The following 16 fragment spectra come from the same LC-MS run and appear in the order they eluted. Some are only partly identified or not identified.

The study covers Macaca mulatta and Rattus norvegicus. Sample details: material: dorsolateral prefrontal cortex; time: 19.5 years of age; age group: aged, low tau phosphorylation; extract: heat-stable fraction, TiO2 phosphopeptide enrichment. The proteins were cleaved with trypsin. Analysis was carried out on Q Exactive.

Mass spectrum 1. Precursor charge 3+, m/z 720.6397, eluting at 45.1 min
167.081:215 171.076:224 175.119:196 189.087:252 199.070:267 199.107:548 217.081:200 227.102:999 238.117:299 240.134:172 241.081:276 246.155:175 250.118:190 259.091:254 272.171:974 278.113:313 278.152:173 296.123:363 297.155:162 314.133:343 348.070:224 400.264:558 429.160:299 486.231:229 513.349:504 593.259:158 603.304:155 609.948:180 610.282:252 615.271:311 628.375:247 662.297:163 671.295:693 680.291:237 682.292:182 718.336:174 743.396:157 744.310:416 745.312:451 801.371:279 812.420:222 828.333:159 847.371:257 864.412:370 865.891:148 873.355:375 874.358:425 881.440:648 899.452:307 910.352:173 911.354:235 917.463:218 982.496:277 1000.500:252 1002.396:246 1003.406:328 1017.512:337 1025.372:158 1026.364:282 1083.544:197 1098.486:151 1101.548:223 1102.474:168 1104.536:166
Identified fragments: 175.119 y1 | 272.171 y2 | 400.264 y3 | 513.349 y4 | 628.375 y5 | 743.396 y6 | 1098.486 y9 | 217.081 b2 | 314.133 b3 | 812.420 y7-H3PO4 | 899.452 y8-H3PO4 | 1000.500 y9-H3PO4 | 1101.548 y10-H3PO4 | 199.070 b2-H2O | 296.123 b3-H2O | 189.087 a2 | 429.160 internal PESD
Candidate sequences:
1. ESPESDTGSATTSS[+79.9663]DDIKPR	0.75
2. ESPESDTGSATT[+79.9663]SSDDIKPR	0.10
3. ESPESDTGSATTS[+79.9663]SDDIKPR	0.10
Probable co-eluting peptide: RAEEEEEEEDDDSGEEMK, 3+, precursor 719.27. Ions: 278.152 y2 | 486.231 b4 | 593.259 y5 | 615.271 b5 | 680.291 y6 | 744.310 b6 | 873.355 b7 | 1002.396 b8 | 1025.372 y9

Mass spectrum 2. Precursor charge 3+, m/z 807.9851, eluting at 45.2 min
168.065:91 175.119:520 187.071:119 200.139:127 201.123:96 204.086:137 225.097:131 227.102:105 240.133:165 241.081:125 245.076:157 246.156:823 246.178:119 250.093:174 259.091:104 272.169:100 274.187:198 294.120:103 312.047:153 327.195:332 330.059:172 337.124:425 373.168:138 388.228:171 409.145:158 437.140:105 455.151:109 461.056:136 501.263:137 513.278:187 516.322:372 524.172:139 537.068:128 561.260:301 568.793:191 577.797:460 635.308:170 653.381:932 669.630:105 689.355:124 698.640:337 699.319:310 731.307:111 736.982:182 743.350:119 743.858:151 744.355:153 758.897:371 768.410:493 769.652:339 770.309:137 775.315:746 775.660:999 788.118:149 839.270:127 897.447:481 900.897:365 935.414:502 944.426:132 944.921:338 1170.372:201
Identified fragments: 175.119 y1 | 274.187 y2 | 388.228 y3 | 516.322 y4 | 653.381 y5 | 327.195 y5^2 | 768.410 y6 | 897.447 y7 | 513.278 y8^2 | 577.797 y9^2 | 635.308 y10^2 | 743.350 y12^2 | 900.897 y15^2 | 455.151 b4 | 568.793 y9-H2O^2 | 935.414 y16-H3PO4^2 | 437.140 b4-H2O | 524.172 b5-H3PO4 | 839.270 b8-H3PO4 | 1170.372 b11-H3PO4 | 775.315 prec-H3PO4^3 | 225.097 internal SH | 245.076 internal ED | 373.168 internal DEK | 743.858 y12^2 isotope | 744.355 y12^2 2nd isotope
Candidate sequences:
1. DDSHS[+79.9663]AEDSEDEKEDHKNVR	0.90
2. DDS[+79.9663]HSAEDSEDEKEDHKNVR	0.10
Cleavages seen: 13 of 19
Stretches of unproven order: D1-H4, A6-D8, S9-E10

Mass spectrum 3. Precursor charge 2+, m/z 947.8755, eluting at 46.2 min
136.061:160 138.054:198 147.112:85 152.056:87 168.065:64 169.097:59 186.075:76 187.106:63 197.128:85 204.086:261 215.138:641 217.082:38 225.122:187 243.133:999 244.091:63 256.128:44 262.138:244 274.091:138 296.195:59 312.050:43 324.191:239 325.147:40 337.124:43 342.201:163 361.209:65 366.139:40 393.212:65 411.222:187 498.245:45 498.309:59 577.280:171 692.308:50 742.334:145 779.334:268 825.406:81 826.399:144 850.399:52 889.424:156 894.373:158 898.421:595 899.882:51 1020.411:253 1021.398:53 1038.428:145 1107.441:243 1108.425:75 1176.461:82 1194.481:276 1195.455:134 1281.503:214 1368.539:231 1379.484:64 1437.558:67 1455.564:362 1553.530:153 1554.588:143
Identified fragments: 147.112 y1 | 262.138 y2 | 361.209 y3 | 577.280 y5 | 692.308 y6 | 779.334 y7 | 894.373 y8 | 1038.428 y10 | 1379.484 y13 | 1553.530 y15 | 243.133 b2 | 342.201 b3 | 1020.411 y10-H2O | 1021.398 y10-NH3 | 1107.441 y11-H3PO4 | 1194.481 y12-H3PO4 | 1281.503 y13-H3PO4 | 1368.539 y14-H3PO4 | 1455.564 y15-H3PO4 | 225.122 b2-H2O | 324.191 b3-H2O | 411.222 b4-H2O | 215.138 a2 | 169.097 internal VS-H2O | 187.106 internal VS | 217.082 internal SE
Candidate sequences:
1. ELVSSSSS[+79.9663]GSDSDSEVDK	0.70
2. ELVSSSSSGS[+79.9663]DSDSEVDK	0.15
3. ELVSSSS[+79.9663]SGSDSDSEVDK	0.10
Protein: Activated RNA polymerase II transcriptional coactivator p15 (SUB1, F7AF44)
Location: 6-23
Protein's organism: Macaca mulatta

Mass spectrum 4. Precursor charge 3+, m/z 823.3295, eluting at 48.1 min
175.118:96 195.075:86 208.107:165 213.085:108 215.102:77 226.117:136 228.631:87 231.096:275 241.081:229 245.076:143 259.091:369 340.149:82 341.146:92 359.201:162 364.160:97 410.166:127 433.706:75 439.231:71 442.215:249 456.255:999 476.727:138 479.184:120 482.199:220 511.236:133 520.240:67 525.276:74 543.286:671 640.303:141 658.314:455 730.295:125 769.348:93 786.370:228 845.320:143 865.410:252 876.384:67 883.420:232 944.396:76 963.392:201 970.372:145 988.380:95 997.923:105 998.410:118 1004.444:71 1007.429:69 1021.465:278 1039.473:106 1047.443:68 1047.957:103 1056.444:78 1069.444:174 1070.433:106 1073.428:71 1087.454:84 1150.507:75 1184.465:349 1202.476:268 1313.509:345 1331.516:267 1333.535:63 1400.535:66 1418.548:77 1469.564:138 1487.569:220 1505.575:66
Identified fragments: 175.118 y1 | 359.201 y3 | 456.255 y4 | 228.631 y4^2 | 543.286 y5 | 658.314 y6 | 786.370 y7 | 883.420 y8 | 442.215 y8^2 | 259.091 b2 | 988.380 b8 | 1087.454 b9 | 1202.476 b10 | 1331.516 b11 | 1418.548 b12 | 439.231 y4-NH3 | 525.276 y5-H2O | 640.303 y6-H2O | 769.348 y7-NH3 | 865.410 y8-H2O | 433.706 y8-NH3^2 | 476.727 y9-H3PO4^2 | 1039.473 y10-H3PO4 | 520.240 y10-H3PO4^2 | 1056.444 y19-H3PO4^2 | 241.081 b2-H2O | 340.149 b3-H2O | 970.372 b8-H2O | 1069.444 b9-H2O | 1184.465 b10-H2O | 1313.509 b11-H2O | 1400.535 b12-H2O | 1487.569 b13-H3PO4 | 231.096 a2 | 215.102 internal VD | 226.117 internal PQ | 245.076 internal DE | 341.146 internal PQD
Candidate sequences:
1. EEVDEDRDVDESS[+79.9663]PQDSPPSR	0.98
Cleavages seen: 13 of 20
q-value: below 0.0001
Stretches of unproven order: V3-D8, P19-S20

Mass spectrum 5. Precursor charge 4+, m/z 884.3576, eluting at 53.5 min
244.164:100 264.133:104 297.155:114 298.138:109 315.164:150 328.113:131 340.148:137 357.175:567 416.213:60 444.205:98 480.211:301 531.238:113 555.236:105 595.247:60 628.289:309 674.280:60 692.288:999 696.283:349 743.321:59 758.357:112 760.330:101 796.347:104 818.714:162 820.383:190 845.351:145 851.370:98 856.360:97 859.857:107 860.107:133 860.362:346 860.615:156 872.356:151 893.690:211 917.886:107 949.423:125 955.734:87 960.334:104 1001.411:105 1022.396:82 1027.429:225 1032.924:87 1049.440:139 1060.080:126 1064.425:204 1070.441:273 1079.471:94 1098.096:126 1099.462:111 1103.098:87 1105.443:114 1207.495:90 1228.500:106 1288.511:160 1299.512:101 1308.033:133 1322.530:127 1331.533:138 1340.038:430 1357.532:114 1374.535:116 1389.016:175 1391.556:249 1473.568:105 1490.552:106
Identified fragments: 480.211 y4 | 692.288 y6 | 820.383 y7 | 949.423 y8 | 1207.495 y10 | 1322.530 y11 | 1389.016 y24^2 | 1060.080 y28^3 | 1103.098 y29^3 | 357.175 b3 | 444.205 b4 | 758.357 b7 | 315.164 y3-H2O | 531.238 y5-CH4SO | 628.289 y6-CH4SO | 674.280 y6-H2O | 1391.556 y12-H3PO4 | 696.283 y12-H3PO4^2 | 760.330 y13-H3PO4^2 | 860.362 y15-H3PO4^2 | 917.886 y16-H3PO4^2 | 1022.396 y17-H2O^2 | 1032.924 y18-H3PO4^2 | 1340.038 y24-H3PO4^2 | 340.148 b3-NH3 | 555.236 b5-H2O | 416.213 a4 | 859.857 prec-H3PO4^4 | 860.107 prec-H3PO4^4 isotope
Candidate sequences:
1. NLESEGKPEDEGSTEDEAKS[+79.9663]DEEEKPDM[+15.9949]EGK	0.99
Cleavages seen: 10 of 30
Protein: Transcription elongation factor A like 5 (TCEAL5, F6XD25)
Location: 17-47
Protein's organism: Macaca mulatta
Stretches of unproven order: N1-L2, E5-K7, P8-S20, P26-D27, M28-K31

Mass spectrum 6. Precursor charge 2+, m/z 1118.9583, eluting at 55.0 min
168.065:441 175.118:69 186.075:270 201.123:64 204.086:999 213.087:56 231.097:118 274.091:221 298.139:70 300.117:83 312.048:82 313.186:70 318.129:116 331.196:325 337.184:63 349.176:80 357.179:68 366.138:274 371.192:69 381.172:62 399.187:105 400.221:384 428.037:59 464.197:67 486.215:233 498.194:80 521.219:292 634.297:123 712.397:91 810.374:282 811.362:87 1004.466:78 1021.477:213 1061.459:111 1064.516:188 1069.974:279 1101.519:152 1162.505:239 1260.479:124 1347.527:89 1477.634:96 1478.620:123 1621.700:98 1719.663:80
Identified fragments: 331.196 y3 | 498.194 y4 | 810.374 y7 | 1260.479 y11 | 1347.527 y12 | 1719.663 y16 | 231.097 b2 | 318.129 b3 | 313.186 y3-H2O | 400.221 y4-H3PO4 | 712.397 y7-H3PO4 | 1162.505 y11-H3PO4 | 1477.634 y14-H3PO4 | 1621.700 y16-H3PO4 | 213.087 b2-H2O | 300.117 b3-H2O | 399.187 b4-H2O | 1069.974 prec-H3PO4^2
Candidate sequences:
1. TESVTSGPMSPEGS[+79.9663]PSKS[+79.9663]PSK	0.85
Cleavages seen: 8 of 20
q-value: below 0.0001
Protein: Adducin 2 (ADD2, F7CGX1)
Location: 684-704
Protein's organism: Macaca mulatta
Stretches of unproven order: T1-E2, V4-T5, S6-M9, P11-S14, P15-K17, P19-K21

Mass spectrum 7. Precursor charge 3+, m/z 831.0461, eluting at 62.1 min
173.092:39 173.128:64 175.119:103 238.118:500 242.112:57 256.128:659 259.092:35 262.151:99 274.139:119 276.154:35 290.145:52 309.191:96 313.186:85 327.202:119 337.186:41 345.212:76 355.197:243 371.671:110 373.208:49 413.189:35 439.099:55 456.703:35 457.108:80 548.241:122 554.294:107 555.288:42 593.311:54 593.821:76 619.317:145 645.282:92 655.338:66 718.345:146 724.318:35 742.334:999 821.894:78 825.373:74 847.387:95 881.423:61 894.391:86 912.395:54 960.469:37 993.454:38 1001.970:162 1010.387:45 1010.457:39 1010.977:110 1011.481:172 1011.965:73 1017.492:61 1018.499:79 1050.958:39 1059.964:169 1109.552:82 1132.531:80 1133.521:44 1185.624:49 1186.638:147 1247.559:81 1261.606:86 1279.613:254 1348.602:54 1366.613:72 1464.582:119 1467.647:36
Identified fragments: 175.119 y1 | 290.145 y2 | 645.282 y5 | 742.334 y6 | 371.671 y6^2 | 1010.387 y8 | 1464.582 y12 | 1059.964 y19^2 | 173.092 b2 | 274.139 b3 | 373.208 b4 | 724.318 y6-H2O | 413.189 y7-H3PO4^2 | 912.395 y8-H3PO4 | 456.703 y8-H3PO4^2 | 1011.481 y9-H3PO4 | 1366.613 y12-H3PO4 | 1467.647 y13-H3PO4 | 1010.977 y19-H3PO4^2 | 1050.958 y19-H2O^2 | 256.128 b3-H2O | 355.197 b4-H2O | 345.212 a4 | 825.373 prec-NH3^3 | 242.112 internal PGS | 259.092 internal EE | 309.191 internal KTP-H2O | 313.186 internal PSK | 327.202 internal KTP | 554.294 internal PGSPSK
Candidate sequences:
1. ATTVPGSPSKTPEEVST[+79.9663]PPEEDR	0.95
Cleavages seen: 9 of 22
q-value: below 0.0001
Stretches of unproven order: A1-T2, P5-T11, P12-V15, S16-T17, P19-E21

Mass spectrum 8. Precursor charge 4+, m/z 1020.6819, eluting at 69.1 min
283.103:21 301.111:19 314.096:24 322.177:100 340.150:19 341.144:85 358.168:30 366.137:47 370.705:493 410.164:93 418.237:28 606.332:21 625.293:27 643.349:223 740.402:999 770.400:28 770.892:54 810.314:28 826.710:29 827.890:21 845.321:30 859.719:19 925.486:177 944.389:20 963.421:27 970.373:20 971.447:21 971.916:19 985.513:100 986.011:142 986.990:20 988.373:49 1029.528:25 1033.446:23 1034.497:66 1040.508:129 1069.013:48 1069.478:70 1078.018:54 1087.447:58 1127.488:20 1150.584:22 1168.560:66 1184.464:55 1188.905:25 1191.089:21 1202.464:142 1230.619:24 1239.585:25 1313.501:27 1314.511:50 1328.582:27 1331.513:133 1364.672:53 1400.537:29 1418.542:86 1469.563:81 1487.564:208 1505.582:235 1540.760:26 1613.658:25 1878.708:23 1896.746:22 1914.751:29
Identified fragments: 418.237 y4 | 643.349 y6 | 322.177 y6^2 | 740.402 y7 | 370.705 y7^2 | 925.486 y9 | 1040.508 y10 | 1168.560 y11 | 1364.672 y13 | 625.293 y17^3 | 1034.497 y19^2 | 988.373 b8 | 1087.447 b9 | 1202.464 b10 | 1331.513 b11 | 1418.542 b12 | 1505.582 b13 | 985.513 y19-H3PO4^2 | 1069.013 y20-H3PO4^2 | 340.150 b3-H2O | 970.373 b8-H2O | 1184.464 b10-H2O | 1313.501 b11-H2O | 1314.511 b11-NH3 | 1400.537 b12-H2O | 1487.564 b13-H2O | 1914.751 b17-H3PO4 | 301.111 internal QDG | 341.144 internal PQD | 986.011 y19-H3PO4^2 isotope
Candidate sequences:
1. EEVDEDRDVDESSPQDS[+79.9663]PPSRVS[+79.9663]PVQDGQPPQTAAR	0.60
2. EEVDEDRDVDESS[+79.9663]PQDSPPSRVS[+79.9663]PVQDGQPPQTAAR	0.15
3. EEVDEDRDVDESSPQDS[+79.9663]PPS[+79.9663]RVSPVQDGQPPQTAAR	0.10

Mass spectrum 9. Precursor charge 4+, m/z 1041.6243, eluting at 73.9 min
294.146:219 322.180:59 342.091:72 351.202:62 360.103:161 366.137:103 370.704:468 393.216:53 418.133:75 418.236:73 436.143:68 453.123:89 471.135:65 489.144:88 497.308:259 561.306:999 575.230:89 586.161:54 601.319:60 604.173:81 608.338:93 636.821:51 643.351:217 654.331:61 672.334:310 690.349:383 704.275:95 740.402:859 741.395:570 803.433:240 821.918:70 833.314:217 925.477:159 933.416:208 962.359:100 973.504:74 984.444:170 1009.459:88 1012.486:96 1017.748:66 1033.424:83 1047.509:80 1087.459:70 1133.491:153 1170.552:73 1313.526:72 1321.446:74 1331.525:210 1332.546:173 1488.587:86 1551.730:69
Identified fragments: 294.146 y2 | 393.216 y3 | 561.306 y5 | 690.349 y6 | 803.433 y7 | 1047.509 y9 | 575.230 b5 | 704.275 b6 | 833.314 b7 | 962.359 b8 | 1321.446 b11 | 497.308 y5-CH4SO | 672.334 y6-H2O | 342.091 internal EDD-H2O | 360.103 internal EDD | 489.144 internal EEDD
Candidate sequences:
1. KEDSDEEEEDDSEEDDEDDEDEDEDEDEIEPAVM[+15.9949]K	0.90
Cleavages seen: 11 of 34
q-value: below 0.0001
Stretches of unproven order: K1-D5, E9-D11, S12-E26, D27-E28, P31-A32, M34-K35

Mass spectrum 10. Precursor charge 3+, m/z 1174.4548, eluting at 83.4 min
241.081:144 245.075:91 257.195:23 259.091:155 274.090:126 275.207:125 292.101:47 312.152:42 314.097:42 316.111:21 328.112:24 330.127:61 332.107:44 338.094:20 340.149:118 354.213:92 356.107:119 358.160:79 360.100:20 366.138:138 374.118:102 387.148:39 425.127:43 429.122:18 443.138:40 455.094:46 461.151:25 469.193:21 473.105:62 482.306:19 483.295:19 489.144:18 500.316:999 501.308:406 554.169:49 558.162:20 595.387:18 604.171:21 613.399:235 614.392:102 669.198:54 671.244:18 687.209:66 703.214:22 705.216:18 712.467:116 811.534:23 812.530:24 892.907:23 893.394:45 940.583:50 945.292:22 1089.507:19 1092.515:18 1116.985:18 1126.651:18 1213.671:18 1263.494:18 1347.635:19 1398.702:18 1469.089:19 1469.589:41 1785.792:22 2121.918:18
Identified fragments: 275.207 y2 | 500.316 y4 | 613.399 y5 | 712.467 y6 | 811.534 y7 | 940.583 y8 | 1126.651 y10 | 1213.671 y11 | 358.160 b3 | 257.195 y2-H2O | 482.306 y4-H2O | 483.295 y4-NH3 | 1398.702 y13-NH3 | 1116.985 y20-H3PO4^2 | 1469.089 y26-H3PO4^2 | 340.149 b3-H2O | 469.193 b4-H2O | 671.244 b6-H2O | 241.081 internal EE-H2O | 245.075 internal ED | 259.091 internal EE | 314.097 internal EDS-H2O | 316.111 internal GEE | 332.107 internal EDS | 354.213 internal PQK | 356.107 internal EED-H2O | 360.100 internal EDD | 374.118 internal EED | 461.151 internal EEDS | 489.144 internal DEED | 1469.589 y26-H3PO4^2 isotope
Candidate sequences:
1. EVEEDSEDEEMS[+79.9663]EDEEDDSSGEEVVIPQKK	0.55
2. EVEEDSEDEEMSEDEEDDS[+79.9663]SGEEVVIPQKK	0.25
3. EVEEDS[+79.9663]EDEEMSEDEEDDSSGEEVVIPQKK	0.05

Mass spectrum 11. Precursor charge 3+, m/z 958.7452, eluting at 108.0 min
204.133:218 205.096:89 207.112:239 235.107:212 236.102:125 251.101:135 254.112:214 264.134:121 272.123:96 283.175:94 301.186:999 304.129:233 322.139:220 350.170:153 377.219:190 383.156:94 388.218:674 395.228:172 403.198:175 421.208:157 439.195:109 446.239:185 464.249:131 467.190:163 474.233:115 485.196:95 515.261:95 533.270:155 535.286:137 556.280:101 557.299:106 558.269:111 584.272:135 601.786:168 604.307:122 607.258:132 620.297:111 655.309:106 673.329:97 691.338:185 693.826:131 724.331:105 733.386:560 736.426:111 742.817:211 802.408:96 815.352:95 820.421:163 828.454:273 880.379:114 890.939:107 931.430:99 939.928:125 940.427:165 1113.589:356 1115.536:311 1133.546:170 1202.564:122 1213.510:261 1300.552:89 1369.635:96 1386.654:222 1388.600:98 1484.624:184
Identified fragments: 204.133 y2 | 301.186 y3 | 388.218 y4 | 535.286 y5 | 733.386 y7 | 820.421 y8 | 1213.510 y11 | 607.258 y11^2 | 1300.552 y12 | 1484.624 y14 | 742.817 y14^2 | 939.928 y18^2 | 235.107 b2 | 322.139 b3 | 584.272 b5 | 655.309 b6 | 283.175 y3-H2O | 802.408 y8-H2O | 1115.536 y11-H3PO4 | 558.269 y11-H3PO4^2 | 1202.564 y12-H3PO4 | 601.786 y12-H3PO4^2 | 1386.654 y14-H3PO4 | 693.826 y14-H3PO4^2 | 890.939 y18-H3PO4^2 | 304.129 b3-H2O | 467.190 b4-H2O | 724.331 b7-H2O | 207.112 a2 | 251.101 internal YS | 254.112 internal SPS-H2O | 272.123 internal SPS | 350.170 internal SYV | 395.228 internal PPLS | 421.208 internal SYVA | 940.427 y18^2 isotope
Candidate sequences:
1. AYSYVASSS[+79.9663]PPLSPSSPS[+79.9663]ESPTFSPGK	0.45
2. AYSYVAS[+79.9663]SSPPLSPSSPS[+79.9663]ESPTFSPGK	0.15
3. AYSYVASSS[+79.9663]PPLSPSSPSES[+79.9663]PTFSPGK	0.15
4. AYSYVASS[+79.9663]SPPLSPSSPS[+79.9663]ESPTFSPGK	0.10

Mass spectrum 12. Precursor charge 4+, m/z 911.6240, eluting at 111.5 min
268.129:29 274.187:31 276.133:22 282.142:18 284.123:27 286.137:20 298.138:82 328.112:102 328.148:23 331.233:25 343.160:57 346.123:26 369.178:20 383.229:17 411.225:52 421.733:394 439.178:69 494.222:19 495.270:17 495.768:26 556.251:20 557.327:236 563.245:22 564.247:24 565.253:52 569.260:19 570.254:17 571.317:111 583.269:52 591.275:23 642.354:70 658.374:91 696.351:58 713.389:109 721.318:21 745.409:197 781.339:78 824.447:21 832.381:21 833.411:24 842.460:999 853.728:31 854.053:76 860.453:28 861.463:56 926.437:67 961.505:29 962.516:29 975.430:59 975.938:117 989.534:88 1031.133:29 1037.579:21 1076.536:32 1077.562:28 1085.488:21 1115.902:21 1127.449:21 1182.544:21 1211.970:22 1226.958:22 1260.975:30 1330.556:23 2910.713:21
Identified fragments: 331.233 y3 | 557.327 y5 | 658.374 y6 | 745.409 y7 | 842.460 y8 | 421.733 y8^2 | 989.534 y9 | 495.270 y9^2 | 276.133 b3 | 591.275 b6 | 824.447 y8-H2O | 268.129 internal PST-H2O | 286.137 internal PST | 298.138 internal PEA | 328.148 internal TPE | 411.225 internal PEAI | 583.269 internal PSTPEA
Candidate sequences:
1. GFADSLEQTNHEKDS[+79.9663]ESS[+79.9663]NDDTSFPSTPEAIK	0.10
2. GFADSLEQTNHEKDSES[+79.9663]S[+79.9663]NDDTSFPSTPEAIK	0.10
3. GFADSLEQTNHEKDS[+79.9663]ES[+79.9663]SNDDTSFPSTPEAIK	0.10
4. GFADSLEQTNHEKDS[+79.9663]ESSNDDTS[+79.9663]FPSTPEAIK	0.05

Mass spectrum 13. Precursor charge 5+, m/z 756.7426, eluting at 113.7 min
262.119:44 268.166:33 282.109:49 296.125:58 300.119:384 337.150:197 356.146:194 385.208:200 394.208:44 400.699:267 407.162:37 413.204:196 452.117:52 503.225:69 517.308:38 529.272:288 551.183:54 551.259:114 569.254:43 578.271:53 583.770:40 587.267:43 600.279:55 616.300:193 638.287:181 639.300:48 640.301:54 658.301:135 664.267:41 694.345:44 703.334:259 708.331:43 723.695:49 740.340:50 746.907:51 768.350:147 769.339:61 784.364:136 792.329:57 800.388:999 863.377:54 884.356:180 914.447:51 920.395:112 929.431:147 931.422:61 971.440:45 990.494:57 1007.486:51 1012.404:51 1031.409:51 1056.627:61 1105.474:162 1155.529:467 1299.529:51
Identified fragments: 529.272 y4 | 616.300 y5 | 703.334 y6 | 800.388 y7 | 400.699 y7^2 | 929.431 y8 | 1155.529 y10 | 578.271 y10^2 | 784.364 y14^2 | 884.356 b8 | 1012.404 b9 | 1299.529 b12 | 569.254 y10-H2O^2 | 337.150 b3-H2O | 914.447 b9-H3PO4 | 282.109 internal PSD-H2O | 300.119 internal PSD | 356.146 internal PEE | 394.208 internal PPAQ | 413.204 internal PSDL | 639.300 internal PSDLPE
Candidate sequences:
1. EPQPS[+79.9663]PPAQETGYSTLAQSYPSDLPEEPSSPQER	0.80

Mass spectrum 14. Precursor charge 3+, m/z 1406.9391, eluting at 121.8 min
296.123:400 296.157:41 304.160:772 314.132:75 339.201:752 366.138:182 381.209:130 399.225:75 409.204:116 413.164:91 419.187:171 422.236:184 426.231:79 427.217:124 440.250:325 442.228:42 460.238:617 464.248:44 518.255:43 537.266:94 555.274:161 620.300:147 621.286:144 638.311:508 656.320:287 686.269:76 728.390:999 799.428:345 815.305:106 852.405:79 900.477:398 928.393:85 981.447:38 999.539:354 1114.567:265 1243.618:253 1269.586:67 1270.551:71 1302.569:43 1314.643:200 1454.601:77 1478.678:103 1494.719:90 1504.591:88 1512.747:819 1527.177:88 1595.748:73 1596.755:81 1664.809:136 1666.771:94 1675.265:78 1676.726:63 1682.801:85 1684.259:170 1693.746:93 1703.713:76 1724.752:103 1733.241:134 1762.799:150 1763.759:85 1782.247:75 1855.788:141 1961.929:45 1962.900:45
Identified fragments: 304.160 y2 | 419.187 y3 | 518.255 y4 | 728.390 y6 | 799.428 y7 | 900.477 y8 | 999.539 y9 | 1114.567 y10 | 1243.618 y11 | 1314.643 y12 | 1512.747 y14 | 1693.746 y15 | 1782.247 y33^2 | 314.132 b3 | 427.217 b4 | 555.274 b5 | 656.320 b6 | 442.228 y8-NH3^2 | 1676.726 y15-NH3 | 1682.801 y16-H3PO4 | 1762.799 y16-H2O | 1763.759 y16-NH3 | 1961.929 y18-H2O | 1962.900 y18-NH3 | 1527.177 y29-H3PO4^2 | 1733.241 y33-H3PO4^2 | 296.123 b3-H2O | 409.204 b4-H2O | 537.266 b5-H2O | 638.311 b6-H2O | 399.225 a4 | 339.201 internal PLQ | 413.164 internal PAED | 426.231 internal SPLQ | 440.250 internal PLQT
Candidate sequences:
1. ESPLQTPAEDGS[+79.9663]EELGSETSDAKST[+79.9663]PTAEDVTAPLVDER	0.20
2. ESPLQTPAEDGSEELGS[+79.9663]ETSDAKST[+79.9663]PTAEDVTAPLVDER	0.15
3. ESPLQTPAEDGSEELGSETSDAKS[+79.9663]T[+79.9663]PTAEDVTAPLVDER	0.10
4. ESPLQTPAEDGSEELGSETS[+79.9663]DAKST[+79.9663]PTAEDVTAPLVDER	0.10

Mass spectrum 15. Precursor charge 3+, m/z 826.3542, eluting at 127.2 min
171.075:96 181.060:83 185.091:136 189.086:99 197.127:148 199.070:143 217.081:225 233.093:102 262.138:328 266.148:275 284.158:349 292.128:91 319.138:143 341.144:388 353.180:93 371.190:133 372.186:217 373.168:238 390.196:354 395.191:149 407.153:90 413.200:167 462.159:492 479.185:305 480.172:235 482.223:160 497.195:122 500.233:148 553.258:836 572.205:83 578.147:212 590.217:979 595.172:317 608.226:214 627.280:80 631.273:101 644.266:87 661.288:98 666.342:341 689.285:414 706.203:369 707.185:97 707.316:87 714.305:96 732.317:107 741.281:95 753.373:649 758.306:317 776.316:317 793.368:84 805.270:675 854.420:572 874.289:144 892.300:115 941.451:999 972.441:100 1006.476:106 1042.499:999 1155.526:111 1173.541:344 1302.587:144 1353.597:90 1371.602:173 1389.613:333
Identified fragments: 262.138 y2 | 390.196 y3 | 553.258 y4 | 666.342 y5 | 753.373 y6 | 854.420 y7 | 941.451 y8 | 1042.499 y9 | 1173.541 y10 | 1302.587 y11 | 1389.613 y12 | 793.368 y14^2 | 199.070 b2 | 578.147 b5 | 706.203 b6 | 805.270 b7 | 892.300 b8 | 372.186 y3-H2O | 373.168 y3-NH3 | 1155.526 y10-H2O | 1371.602 y12-H2O | 181.060 b2-H2O | 480.172 b5-H3PO4 | 608.226 b6-H3PO4 | 874.289 b8-H2O | 171.075 a2 | 185.091 internal SP | 189.086 internal TS | 197.127 internal PV | 217.081 internal SE | 233.093 internal MT | 266.148 internal VSP-H2O | 284.158 internal VSP | 292.128 internal YQ | 341.144 internal PDQ | 371.190 internal SPVS | 407.153 internal YQD | 413.200 internal PVSE
Candidate sequences:
1. [-17.0265]-QSS[+79.9663]PDQVSPVSEMTSTSLYQDK	0.95
Cleavages seen: 16 of 21
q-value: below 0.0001
Stretches of unproven order: Q1-S2, S3-D5, P9-V10, D21-K22

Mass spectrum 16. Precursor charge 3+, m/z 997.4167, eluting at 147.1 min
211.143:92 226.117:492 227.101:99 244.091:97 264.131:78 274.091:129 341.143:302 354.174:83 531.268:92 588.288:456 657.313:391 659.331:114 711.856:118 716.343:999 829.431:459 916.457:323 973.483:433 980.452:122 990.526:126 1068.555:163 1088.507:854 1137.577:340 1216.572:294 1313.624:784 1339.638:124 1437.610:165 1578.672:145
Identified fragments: 531.268 y5 | 588.288 y6 | 659.331 y7 | 716.343 y8 | 829.431 y9 | 916.457 y10 | 973.483 y11 | 1088.507 y12 | 1216.572 y13 | 1313.624 y14 | 657.313 y14^2 | 226.117 internal PQ | 244.091 internal QD | 341.143 internal PQD
Candidate sequences:
1. DS[+79.9663]S[+79.9663]PPGPRPTAFFC[+57.0215]PQDGSLGAGGPAMR	0.60
2. DSS[+79.9663]PPGPRPT[+79.9663]AFFC[+57.0215]PQDGSLGAGGPAMR	0.25
3. DS[+79.9663]SPPGPRPT[+79.9663]AFFC[+57.0215]PQDGSLGAGGPAMR	0.05
Protein: G protein-regulated inducer of neurite outgrowth 1 (GPRIN1, H9FPJ5)
Location: 16-43
Protein's organism: Macaca mulatta